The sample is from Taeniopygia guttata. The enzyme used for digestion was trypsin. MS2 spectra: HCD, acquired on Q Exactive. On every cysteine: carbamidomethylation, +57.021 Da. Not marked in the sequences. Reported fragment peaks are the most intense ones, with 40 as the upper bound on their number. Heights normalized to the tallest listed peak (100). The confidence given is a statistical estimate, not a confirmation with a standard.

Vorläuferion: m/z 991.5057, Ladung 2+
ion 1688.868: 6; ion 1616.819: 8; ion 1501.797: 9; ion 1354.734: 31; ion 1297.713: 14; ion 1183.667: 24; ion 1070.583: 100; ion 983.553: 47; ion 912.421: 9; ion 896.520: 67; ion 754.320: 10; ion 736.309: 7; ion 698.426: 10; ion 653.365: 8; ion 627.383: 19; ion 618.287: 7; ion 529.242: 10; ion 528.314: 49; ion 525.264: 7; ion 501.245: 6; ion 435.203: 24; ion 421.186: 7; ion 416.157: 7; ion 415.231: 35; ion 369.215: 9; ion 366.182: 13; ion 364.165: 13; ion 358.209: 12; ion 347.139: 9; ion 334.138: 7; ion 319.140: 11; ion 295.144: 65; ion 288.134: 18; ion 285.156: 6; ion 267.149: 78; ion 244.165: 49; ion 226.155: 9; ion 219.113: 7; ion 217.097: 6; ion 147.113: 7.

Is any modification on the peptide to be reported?
Yes: formylation on S4.

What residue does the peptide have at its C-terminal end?
That is lysine (K).

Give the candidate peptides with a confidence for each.
FFAS[Formyl]FGNLSSPTAVLGNPK
Conf.: high, 85%

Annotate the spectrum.
147.113  y1
219.113  internal-FA
226.155  y2-18
244.165  y2
267.149  a2
285.156  internal-GNL
295.144  b2
319.140  internal-FGN
334.138  internal-FAS[Formyl]
358.209  y3
366.182  b3
369.215  internal-PTAV
415.231  y4
528.314  y5
627.383  y6
698.426  y7
896.520  y9
912.421  b8
983.553  y10
1070.583  y11
1183.667  y12
1297.713  y13
1354.734  y14
1501.797  y15
1616.819  y16

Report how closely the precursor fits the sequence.
Calculated m/z: 991.5045; error: +1.2 ppm.

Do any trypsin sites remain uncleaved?
The peptide contains none.